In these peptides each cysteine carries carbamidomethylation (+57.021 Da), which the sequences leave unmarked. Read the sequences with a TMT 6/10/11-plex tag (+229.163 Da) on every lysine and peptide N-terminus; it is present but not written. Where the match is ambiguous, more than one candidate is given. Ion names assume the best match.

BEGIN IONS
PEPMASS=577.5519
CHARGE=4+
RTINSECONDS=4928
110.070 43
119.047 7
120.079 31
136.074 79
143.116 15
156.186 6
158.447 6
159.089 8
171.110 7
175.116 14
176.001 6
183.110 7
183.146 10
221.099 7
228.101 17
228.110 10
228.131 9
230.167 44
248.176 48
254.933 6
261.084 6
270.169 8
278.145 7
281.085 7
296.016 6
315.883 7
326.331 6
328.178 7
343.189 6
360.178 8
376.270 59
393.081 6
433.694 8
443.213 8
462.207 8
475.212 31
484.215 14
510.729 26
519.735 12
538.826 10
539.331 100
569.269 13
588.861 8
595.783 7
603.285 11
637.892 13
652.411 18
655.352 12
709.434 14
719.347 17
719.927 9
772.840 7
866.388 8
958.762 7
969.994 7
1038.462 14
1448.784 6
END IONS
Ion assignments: 136.074 imm Y, 230.167 intact tag, 270.169 y2++, 343.189 int TAVA, 376.270 y1, 539.331 y2, 652.411 y3, 655.352 b4-CH4SO, 709.434 y4, 719.347 b4, 866.388 b5, 1038.462 b7
Suggested sequence: LM[+15.9949]NDM[+15.9949]TAVALNYGIYK
Match confidence: 0.90
Modified residues: oxidation on M2 and oxidation on M5
Formula: C97[13C]8H169N21[15N]2O30S2
Theoretical neutral mass: 2306.2056 Da
Precursor error: -11.7 ppm
Matched intensity: 42%
Bond coverage: 7 of 15
Protein match: Heat shock protein 105 kDa (Hsph1, Q61699)
Protein positions: 170-185
Taxon: Mus musculus
Measured neutral mass: 2306.178 Da

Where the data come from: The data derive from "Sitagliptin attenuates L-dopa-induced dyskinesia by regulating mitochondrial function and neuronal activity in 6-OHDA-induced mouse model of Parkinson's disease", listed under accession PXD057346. The sample was taken from Mus musculus. Sample conditions: run type: fraction series; material: striatum; mixed conditions: vehicle + L-dopa and sitagliptin + L-dopa; fraction: fraction 11. Peptides were produced with trypsin as the protease. Spectra were acquired by HCD fragmentation; the instrument was Orbitrap Exploris 240.